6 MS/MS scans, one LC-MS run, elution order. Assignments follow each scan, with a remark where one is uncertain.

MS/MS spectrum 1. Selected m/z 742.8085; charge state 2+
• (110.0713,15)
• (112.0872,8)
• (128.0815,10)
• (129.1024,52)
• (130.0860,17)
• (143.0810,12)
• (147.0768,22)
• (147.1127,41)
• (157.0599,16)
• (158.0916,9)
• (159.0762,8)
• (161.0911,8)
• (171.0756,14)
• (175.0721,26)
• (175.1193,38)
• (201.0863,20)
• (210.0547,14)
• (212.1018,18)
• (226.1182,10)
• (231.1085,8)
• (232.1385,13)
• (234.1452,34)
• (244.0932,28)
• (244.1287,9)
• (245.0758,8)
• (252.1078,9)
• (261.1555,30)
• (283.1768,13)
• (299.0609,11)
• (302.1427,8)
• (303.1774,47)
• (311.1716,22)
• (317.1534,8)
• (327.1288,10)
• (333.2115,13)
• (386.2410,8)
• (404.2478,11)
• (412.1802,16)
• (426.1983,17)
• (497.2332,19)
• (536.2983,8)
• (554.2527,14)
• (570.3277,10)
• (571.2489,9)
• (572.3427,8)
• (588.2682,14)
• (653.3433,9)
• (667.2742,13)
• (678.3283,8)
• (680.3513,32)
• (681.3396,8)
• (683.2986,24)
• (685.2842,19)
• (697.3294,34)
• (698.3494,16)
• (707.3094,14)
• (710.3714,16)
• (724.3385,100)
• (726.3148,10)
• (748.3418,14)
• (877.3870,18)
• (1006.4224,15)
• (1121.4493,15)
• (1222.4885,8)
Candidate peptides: {"SSSTDEEDNDAVSK picked at isotope +1": "confident"}
Calculated mass: 1482.5958 Da | Protein's organism: Caenorhabditis elegans | Observed mass: 1483.602 Da (M+1 peak)
Matched peaks:
• (110.0713,15) <?>
• (112.0872,8) <?>
• (128.0815,10) <?>
• (129.1024,52) <y1-H2O>
• (130.0860,17) <y1-NH3>
• (143.0810,12) <?>
• (147.0768,22) <a2>
• (147.1127,41) <y1>
• (157.0599,16) <b2-H2O>
• (158.0916,9) <?>
• (159.0762,8) <?>
• (161.0911,8) <?>
• (171.0756,14) <?>
• (175.0721,26) <b2>
• (175.1193,38) <?>
• (201.0863,20) <?>
• (210.0547,14) <?>
• (212.1018,18) <?>
• (226.1182,10) <?>
• (231.1085,8) <?>
• (232.1385,13) <?>
• (234.1452,34) <y2>
• (244.0932,28) <b3-H2O>
• (244.1287,9) <?>
• (245.0758,8) <?>
• (252.1078,9) <?>
• (261.1555,30) <?>
• (283.1768,13) <?>
• (299.0609,11) <?>
• (302.1427,8) <?>
• (303.1774,47) <?>
• (311.1716,22) <?>
• (317.1534,8) <?>
• (327.1288,10) <?>
• (333.2115,13) <y3>
• (386.2410,8) <y4-H2O>
• (404.2478,11) <y4>
• (412.1802,16) <?>
• (426.1983,17) <?>
• (497.2332,19) <?>
• (536.2983,8) <?>
• (554.2527,14) <?>
• (570.3277,10) <?>
• (571.2489,9) <?>
• (572.3427,8) <?>
• (588.2682,14) <?>
• (653.3433,9) <?>
• (667.2742,13) <?>
• (678.3283,8) <?>
• (680.3513,32) <?>
• (681.3396,8) <?>
• (683.2986,24) <?>
• (685.2842,19) <?>
• (697.3294,34) <?>
• (698.3494,16) <?>
• (707.3094,14) <?>
• (710.3714,16) <?>
• (724.3385,100) <?>
• (726.3148,10) <?>
• (748.3418,14) <y7>
• (877.3870,18) <y8>
• (1006.4224,15) <y9>
• (1121.4493,15) <y10>
• (1222.4885,8) <y11>

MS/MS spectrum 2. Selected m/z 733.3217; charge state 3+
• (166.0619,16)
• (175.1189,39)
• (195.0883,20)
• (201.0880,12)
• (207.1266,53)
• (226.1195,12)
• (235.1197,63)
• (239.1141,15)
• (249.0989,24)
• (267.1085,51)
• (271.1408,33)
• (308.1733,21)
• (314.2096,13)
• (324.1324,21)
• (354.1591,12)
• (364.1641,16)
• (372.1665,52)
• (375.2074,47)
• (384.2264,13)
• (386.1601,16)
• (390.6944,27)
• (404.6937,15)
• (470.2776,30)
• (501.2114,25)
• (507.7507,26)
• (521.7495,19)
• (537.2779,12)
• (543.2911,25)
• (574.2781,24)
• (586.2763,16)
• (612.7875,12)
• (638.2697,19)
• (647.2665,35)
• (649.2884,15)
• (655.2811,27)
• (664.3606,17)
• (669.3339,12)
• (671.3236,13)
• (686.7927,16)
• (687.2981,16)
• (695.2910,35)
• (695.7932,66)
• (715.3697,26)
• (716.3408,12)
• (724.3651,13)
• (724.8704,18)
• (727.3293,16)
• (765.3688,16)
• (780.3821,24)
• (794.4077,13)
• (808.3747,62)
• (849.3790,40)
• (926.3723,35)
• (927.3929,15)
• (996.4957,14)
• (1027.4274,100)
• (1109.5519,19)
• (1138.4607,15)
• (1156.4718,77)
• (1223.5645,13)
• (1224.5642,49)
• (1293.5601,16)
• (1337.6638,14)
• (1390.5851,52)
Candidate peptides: {"YAHEHGIPHETC[Carbamidomethyl]NN[Deamidated]YQAR": "leaning", "YAHEHGIPHETC[Carbamidomethyl]N[Deamidated]NYQAR": "doubtful"}
Protein's organism: Caenorhabditis elegans | Observed mass: 2196.943 Da
Matched peaks, taking the likeliest candidate:
• (166.0619,16) <?>
• (175.1189,39) <y1>
• (195.0883,20) <HG internal>
• (201.0880,12) <?>
• (207.1266,53) <PH-CO internal>
• (226.1195,12) <?>
• (235.1197,63) <PH internal>
• (239.1141,15) <HE-CO internal>
• (249.0989,24) <HE-H2O internal>
• (267.1085,51) <HE internal>
• (271.1408,33) <?>
• (308.1733,21) <HGI internal>
• (314.2096,13) <?>
• (324.1324,21) <EHG internal>
• (354.1591,12) <b3-H2O>
• (364.1641,16) <PHE internal>
• (372.1665,52) <b3>
• (375.2074,47) <?>
• (384.2264,13) <?>
• (386.1601,16) <?>
• (390.6944,27) <?>
• (404.6937,15) <b7 2+>
• (470.2776,30) <?>
• (501.2114,25) <b4>
• (507.7507,26) <?>
• (521.7495,19) <b9 2+>
• (537.2779,12) <y4>
• (543.2911,25) <?>
• (574.2781,24) <?>
• (586.2763,16) <b10 2+>
• (612.7875,12) <?>
• (638.2697,19) <b5>
• (647.2665,35) <y10 2+>
• (649.2884,15) <?>
• (655.2811,27) <?>
• (664.3606,17) <?>
• (669.3339,12) <?>
• (671.3236,13) <?>
• (686.7927,16) <y11-H2O 2+>
• (687.2981,16) <y11-H2O 2+ isotope>
• (695.2910,35) <b6>
• (695.7932,66) <y11 2+>
• (715.3697,26) <?>
• (716.3408,12) <?>
• (724.3651,13) <?>
• (724.8704,18) <?>
• (727.3293,16) <?>
• (765.3688,16) <?>
• (780.3821,24) <a7>
• (794.4077,13) <?>
• (808.3747,62) <b7>
• (849.3790,40) <y14 2+>
• (926.3723,35) <y7>
• (927.3929,15) <?>
• (996.4957,14) <?>
• (1027.4274,100) <y8>
• (1109.5519,19) <?>
• (1138.4607,15) <y9-H2O>
• (1156.4718,77) <y9>
• (1223.5645,13) <?>
• (1224.5642,49) <?>
• (1293.5601,16) <?>
• (1337.6638,14) <?>
• (1390.5851,52) <y11>

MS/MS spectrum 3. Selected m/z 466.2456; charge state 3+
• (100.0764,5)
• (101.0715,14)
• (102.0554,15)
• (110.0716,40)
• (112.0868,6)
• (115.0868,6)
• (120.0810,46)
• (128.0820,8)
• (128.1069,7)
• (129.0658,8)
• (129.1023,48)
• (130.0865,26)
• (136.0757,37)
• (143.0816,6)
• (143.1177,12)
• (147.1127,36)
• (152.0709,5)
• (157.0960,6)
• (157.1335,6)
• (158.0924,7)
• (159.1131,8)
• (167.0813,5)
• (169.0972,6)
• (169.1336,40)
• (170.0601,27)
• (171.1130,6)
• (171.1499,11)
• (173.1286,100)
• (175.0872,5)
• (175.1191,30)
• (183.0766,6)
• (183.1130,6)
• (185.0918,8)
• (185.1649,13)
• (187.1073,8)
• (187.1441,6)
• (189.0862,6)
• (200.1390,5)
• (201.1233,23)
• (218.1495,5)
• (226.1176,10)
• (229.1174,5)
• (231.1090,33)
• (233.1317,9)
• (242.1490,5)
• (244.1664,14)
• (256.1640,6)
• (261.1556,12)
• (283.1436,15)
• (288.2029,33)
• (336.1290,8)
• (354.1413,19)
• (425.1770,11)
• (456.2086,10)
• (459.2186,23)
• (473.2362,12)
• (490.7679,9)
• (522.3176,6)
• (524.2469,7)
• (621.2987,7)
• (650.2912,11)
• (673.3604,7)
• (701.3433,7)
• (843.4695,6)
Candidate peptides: {"SLSEHAVANNLNK": "confident"}
Calculated mass: 1395.7106 Da | Protein's organism: Caenorhabditis elegans | Observed mass: 1395.715 Da | Specificity: one end was not made by the enzyme
Matched peaks:
• (100.0764,5) <?>
• (101.0715,14) <?>
• (102.0554,15) <E immonium>
• (110.0716,40) <H immonium>
• (112.0868,6) <?>
• (115.0868,6) <?>
• (120.0810,46) <?>
• (128.0820,8) <?>
• (128.1069,7) <?>
• (129.0658,8) <?>
• (129.1023,48) <y1-H2O>
• (130.0865,26) <y1-NH3>
• (136.0757,37) <?>
• (143.0816,6) <?>
• (143.1177,12) <?>
• (147.1127,36) <y1>
• (152.0709,5) <?>
• (157.0960,6) <?>
• (157.1335,6) <?>
• (158.0924,7) <?>
• (159.1131,8) <?>
• (167.0813,5) <?>
• (169.0972,6) <?>
• (169.1336,40) <?>
• (170.0601,27) <?>
• (171.1130,6) <?>
• (171.1499,11) <?>
• (173.1286,100) <a2>
• (175.0872,5) <?>
• (175.1191,30) <?>
• (183.0766,6) <?>
• (183.1130,6) <b2-H2O>
• (185.0918,8) <?>
• (185.1649,13) <?>
• (187.1073,8) <?>
• (187.1441,6) <?>
• (189.0862,6) <?>
• (200.1390,5) <?>
• (201.1233,23) <b2>
• (218.1495,5) <?>
• (226.1176,10) <?>
• (229.1174,5) <?>
• (231.1090,33) <?>
• (233.1317,9) <?>
• (242.1490,5) <AVA internal>
• (244.1664,14) <?>
• (256.1640,6) <?>
• (261.1556,12) <y2>
• (283.1436,15) <?>
• (288.2029,33) <?>
• (336.1290,8) <SEH-H2O internal>
• (354.1413,19) <SEH internal>
• (425.1770,11) <SEHA internal>
• (456.2086,10) <?>
• (459.2186,23) <?>
• (473.2362,12) <?>
• (490.7679,9) <y9 2+>
• (522.3176,6) <?>
• (524.2469,7) <?>
• (621.2987,7) <?>
• (650.2912,11) <?>
• (673.3604,7) <y6>
• (701.3433,7) <?>
• (843.4695,6) <y8>

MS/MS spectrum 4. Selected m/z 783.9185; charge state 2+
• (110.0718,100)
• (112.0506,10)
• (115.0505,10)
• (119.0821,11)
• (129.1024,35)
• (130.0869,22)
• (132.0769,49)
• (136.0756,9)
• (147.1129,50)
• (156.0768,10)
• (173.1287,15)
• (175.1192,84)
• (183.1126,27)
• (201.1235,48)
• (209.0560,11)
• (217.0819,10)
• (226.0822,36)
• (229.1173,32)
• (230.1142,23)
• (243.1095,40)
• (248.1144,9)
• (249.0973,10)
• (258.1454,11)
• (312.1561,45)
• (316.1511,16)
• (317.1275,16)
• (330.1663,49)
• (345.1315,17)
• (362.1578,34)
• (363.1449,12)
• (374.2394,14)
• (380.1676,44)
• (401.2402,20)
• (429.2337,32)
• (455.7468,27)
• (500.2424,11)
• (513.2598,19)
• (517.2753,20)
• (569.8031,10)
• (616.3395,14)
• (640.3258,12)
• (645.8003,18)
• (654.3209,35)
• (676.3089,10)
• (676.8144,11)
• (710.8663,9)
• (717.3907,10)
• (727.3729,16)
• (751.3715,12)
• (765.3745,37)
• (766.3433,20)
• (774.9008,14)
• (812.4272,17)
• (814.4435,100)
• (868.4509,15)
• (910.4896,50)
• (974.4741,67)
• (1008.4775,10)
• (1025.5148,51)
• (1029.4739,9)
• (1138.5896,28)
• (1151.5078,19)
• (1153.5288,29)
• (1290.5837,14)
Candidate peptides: {"LSEVIN[Deamidated]NRHENIK": "confident"}
Calculated mass: 1565.8162 Da | Protein's organism: Caenorhabditis elegans | Observed mass: 1565.822 Da
Matched peaks:
• (110.0718,100) <H immonium>
• (112.0506,10) <?>
• (115.0505,10) <?>
• (119.0821,11) <?>
• (129.1024,35) <y1-H2O>
• (130.0869,22) <y1-NH3>
• (132.0769,49) <?>
• (136.0756,9) <?>
• (147.1129,50) <y1>
• (156.0768,10) <?>
• (173.1287,15) <a2>
• (175.1192,84) <?>
• (183.1126,27) <b2-H2O>
• (201.1235,48) <b2>
• (209.0560,11) <?>
• (217.0819,10) <SE internal>
• (226.0822,36) <?>
• (229.1173,32) <EV internal>
• (230.1142,23) <?>
• (243.1095,40) <?>
• (248.1144,9) <?>
• (249.0973,10) <?>
• (258.1454,11) <?>
• (312.1561,45) <b3-H2O>
• (316.1511,16) <SEV internal>
• (317.1275,16) <?>
• (330.1663,49) <b3>
• (345.1315,17) <?>
• (362.1578,34) <?>
• (363.1449,12) <?>
• (374.2394,14) <y3>
• (380.1676,44) <?>
• (401.2402,20) <a4>
• (429.2337,32) <b4>
• (455.7468,27) <y7 2+>
• (500.2424,11) <?>
• (513.2598,19) <y8 2+>
• (517.2753,20) <?>
• (569.8031,10) <y9 2+>
• (616.3395,14) <?>
• (640.3258,12) <b6-NH3>
• (645.8003,18) <?>
• (654.3209,35) <b11 2+>
• (676.3089,10) <?>
• (676.8144,11) <?>
• (710.8663,9) <b12 2+>
• (717.3907,10) <?>
• (727.3729,16) <y12 2+>
• (751.3715,12) <?>
• (765.3745,37) <?>
• (766.3433,20) <?>
• (774.9008,14) <?>
• (812.4272,17) <?>
• (814.4435,100) <?>
• (868.4509,15) <?>
• (910.4896,50) <y7>
• (974.4741,67) <?>
• (1008.4775,10) <y8-NH3>
• (1025.5148,51) <y8>
• (1029.4739,9) <?>
• (1138.5896,28) <y9>
• (1151.5078,19) <?>
• (1153.5288,29) <?>
• (1290.5837,14) <?>

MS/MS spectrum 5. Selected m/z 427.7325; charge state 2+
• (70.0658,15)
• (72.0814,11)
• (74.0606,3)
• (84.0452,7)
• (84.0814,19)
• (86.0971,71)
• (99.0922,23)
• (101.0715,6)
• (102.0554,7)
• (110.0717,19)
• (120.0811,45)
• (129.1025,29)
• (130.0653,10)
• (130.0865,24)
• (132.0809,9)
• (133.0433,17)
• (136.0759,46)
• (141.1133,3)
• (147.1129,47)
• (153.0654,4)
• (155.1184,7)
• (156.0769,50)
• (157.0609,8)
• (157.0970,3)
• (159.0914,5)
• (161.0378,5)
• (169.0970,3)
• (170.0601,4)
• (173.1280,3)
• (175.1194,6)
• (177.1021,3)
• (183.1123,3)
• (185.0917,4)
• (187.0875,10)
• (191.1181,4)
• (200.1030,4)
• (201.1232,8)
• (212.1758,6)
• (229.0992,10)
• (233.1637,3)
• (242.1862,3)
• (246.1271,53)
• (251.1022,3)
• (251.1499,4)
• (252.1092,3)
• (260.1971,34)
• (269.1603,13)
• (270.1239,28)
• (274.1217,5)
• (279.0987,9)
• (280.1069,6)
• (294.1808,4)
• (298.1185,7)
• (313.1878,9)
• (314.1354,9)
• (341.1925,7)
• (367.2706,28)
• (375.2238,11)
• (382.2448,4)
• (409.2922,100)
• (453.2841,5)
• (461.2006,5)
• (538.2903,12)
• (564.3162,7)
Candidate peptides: {"C[Carbamidomethyl]LQALLH": "leaning"}
Observed mass: 853.450 Da
Matched peaks:
• (70.0658,15) <?>
• (72.0814,11) <?>
• (74.0606,3) <?>
• (84.0452,7) <Q-NH3 immonium>
• (84.0814,19) <?>
• (86.0971,71) <L/I immonium>
• (99.0922,23) <?>
• (101.0715,6) <Q immonium>
• (102.0554,7) <?>
• (110.0717,19) <H immonium>
• (120.0811,45) <?>
• (129.1025,29) <?>
• (130.0653,10) <?>
• (130.0865,24) <?>
• (132.0809,9) <?>
• (133.0433,17) <a1>
• (136.0759,46) <?>
• (141.1133,3) <?>
• (147.1129,47) <?>
• (153.0654,4) <?>
• (155.1184,7) <?>
• (156.0769,50) <y1>
• (157.0609,8) <?>
• (157.0970,3) <?>
• (159.0914,5) <?>
• (161.0378,5) <?>
• (169.0970,3) <?>
• (170.0601,4) <?>
• (173.1280,3) <?>
• (175.1194,6) <?>
• (177.1021,3) <?>
• (183.1123,3) <?>
• (185.0917,4) <?>
• (187.0875,10) <?>
• (191.1181,4) <?>
• (200.1030,4) <?>
• (201.1232,8) <?>
• (212.1758,6) <?>
• (229.0992,10) <?>
• (233.1637,3) <?>
• (242.1862,3) <?>
• (246.1271,53) <a2>
• (251.1022,3) <?>
• (251.1499,4) <y2-H2O>
• (252.1092,3) <?>
• (260.1971,34) <?>
• (269.1603,13) <y2>
• (270.1239,28) <?>
• (274.1217,5) <b2>
• (279.0987,9) <?>
• (280.1069,6) <?>
• (294.1808,4) <?>
• (298.1185,7) <?>
• (313.1878,9) <LQA internal>
• (314.1354,9) <?>
• (341.1925,7) <?>
• (367.2706,28) <?>
• (375.2238,11) <?>
• (382.2448,4) <y3>
• (409.2922,100) <?>
• (453.2841,5) <y4>
• (461.2006,5) <?>
• (538.2903,12) <?>
• (564.3162,7) <y5-NH3>

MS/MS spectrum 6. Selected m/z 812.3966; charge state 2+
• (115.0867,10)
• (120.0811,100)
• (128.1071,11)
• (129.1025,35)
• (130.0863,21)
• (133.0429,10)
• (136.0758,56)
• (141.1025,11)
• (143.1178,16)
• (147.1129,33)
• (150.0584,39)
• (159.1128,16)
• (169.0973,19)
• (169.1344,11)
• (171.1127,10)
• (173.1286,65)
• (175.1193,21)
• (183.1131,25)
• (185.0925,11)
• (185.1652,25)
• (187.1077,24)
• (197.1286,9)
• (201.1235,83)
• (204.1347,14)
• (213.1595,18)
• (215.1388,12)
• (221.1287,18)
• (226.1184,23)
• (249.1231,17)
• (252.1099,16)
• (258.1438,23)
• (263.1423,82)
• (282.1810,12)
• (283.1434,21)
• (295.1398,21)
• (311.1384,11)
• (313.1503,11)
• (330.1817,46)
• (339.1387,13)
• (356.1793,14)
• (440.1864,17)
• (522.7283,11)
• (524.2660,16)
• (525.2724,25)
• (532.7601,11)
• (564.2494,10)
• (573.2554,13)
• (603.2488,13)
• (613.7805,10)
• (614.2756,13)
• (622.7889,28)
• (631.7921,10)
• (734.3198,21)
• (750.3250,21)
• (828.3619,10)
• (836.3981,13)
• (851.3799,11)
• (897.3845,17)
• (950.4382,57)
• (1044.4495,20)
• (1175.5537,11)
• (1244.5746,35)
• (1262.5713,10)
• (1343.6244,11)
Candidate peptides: {"VTFYTSHNPQSVLM": "confident"}
Calculated mass: 1622.7763 Da | Protein's organism: Caenorhabditis elegans | Observed mass: 1622.779 Da | Specificity: one end was not made by the enzyme
Matched peaks:
• (115.0867,10) <?>
• (120.0811,100) <F immonium>
• (128.1071,11) <?>
• (129.1025,35) <?>
• (130.0863,21) <?>
• (133.0429,10) <?>
• (136.0758,56) <Y immonium>
• (141.1025,11) <?>
• (143.1178,16) <?>
• (147.1129,33) <?>
• (150.0584,39) <y1>
• (159.1128,16) <SV-CO internal>
• (169.0973,19) <SV-H2O internal>
• (169.1344,11) <?>
• (171.1127,10) <?>
• (173.1286,65) <a2>
• (175.1193,21) <?>
• (183.1131,25) <b2-H2O>
• (185.0925,11) <?>
• (185.1652,25) <VL-CO internal>
• (187.1077,24) <SV internal>
• (197.1286,9) <?>
• (201.1235,83) <b2>
• (204.1347,14) <?>
• (213.1595,18) <VL internal>
• (215.1388,12) <?>
• (221.1287,18) <TF-CO internal>
• (226.1184,23) <PQ internal>
• (249.1231,17) <TF internal>
• (252.1099,16) <HN internal>
• (258.1438,23) <?>
• (263.1423,82) <y2>
• (282.1810,12) <?>
• (283.1434,21) <FY-CO internal>
• (295.1398,21) <PQS-H2O internal>
• (311.1384,11) <FY internal>
• (313.1503,11) <PQS internal>
• (330.1817,46) <b3-H2O>
• (339.1387,13) <SHN internal>
• (356.1793,14) <?>
• (440.1864,17) <TSHN internal>
• (522.7283,11) <?>
• (524.2660,16) <?>
• (525.2724,25) <?>
• (532.7601,11) <?>
• (564.2494,10) <?>
• (573.2554,13) <?>
• (603.2488,13) <?>
• (613.7805,10) <?>
• (614.2756,13) <?>
• (622.7889,28) <b11-H2O 2+>
• (631.7921,10) <b11 2+>
• (734.3198,21) <?>
• (750.3250,21) <?>
• (828.3619,10) <?>
• (836.3981,13) <b7>
• (851.3799,11) <?>
• (897.3845,17) <?>
• (950.4382,57) <b8>
• (1044.4495,20) <?>
• (1175.5537,11) <b10>
• (1244.5746,35) <b11-H2O>
• (1262.5713,10) <b11>
• (1343.6244,11) <b12-H2O>

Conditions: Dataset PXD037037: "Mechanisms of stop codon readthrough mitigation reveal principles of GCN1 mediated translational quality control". Species in the dataset: Caenorhabditis elegans and Homo sapiens. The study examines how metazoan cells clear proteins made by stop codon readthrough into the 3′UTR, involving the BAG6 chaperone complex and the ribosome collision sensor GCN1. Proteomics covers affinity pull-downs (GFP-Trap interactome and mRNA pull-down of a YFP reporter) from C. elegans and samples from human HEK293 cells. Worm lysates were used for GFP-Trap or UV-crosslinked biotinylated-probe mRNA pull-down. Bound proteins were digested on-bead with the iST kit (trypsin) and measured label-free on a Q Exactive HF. The protease here was trypsin. These are HCD spectra acquired on Q Exactive HF.